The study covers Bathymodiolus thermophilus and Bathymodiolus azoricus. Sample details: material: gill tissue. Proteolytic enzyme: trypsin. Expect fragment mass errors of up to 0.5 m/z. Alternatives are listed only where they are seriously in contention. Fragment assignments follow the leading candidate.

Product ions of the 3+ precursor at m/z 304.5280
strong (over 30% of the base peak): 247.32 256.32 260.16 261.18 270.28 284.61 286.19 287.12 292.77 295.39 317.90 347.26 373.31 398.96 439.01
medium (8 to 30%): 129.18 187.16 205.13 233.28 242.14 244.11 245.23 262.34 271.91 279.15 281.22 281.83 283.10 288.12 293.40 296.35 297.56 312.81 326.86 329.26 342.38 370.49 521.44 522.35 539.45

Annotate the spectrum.
y_2 260.16, y_3 373.31, y_4++ 244.11, y_6++ 370.49, y_6+++ 247.32, y_7++ 398.96, b_3 329.26, b_5 539.45, b_5++ 270.28, b_6++ 326.86, y_1-H2O 129.18

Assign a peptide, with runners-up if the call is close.
DGRPLLLK [firm, 99%]

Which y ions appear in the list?
y2, y3, y4, y6 and y7.

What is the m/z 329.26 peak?
m/z: 329.26 | Ion: b_3 | Description: the first 3 residues (DGR), charge 1+

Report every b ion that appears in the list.
b3, b5 and b6.

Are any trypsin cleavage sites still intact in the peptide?
Zero missed sites.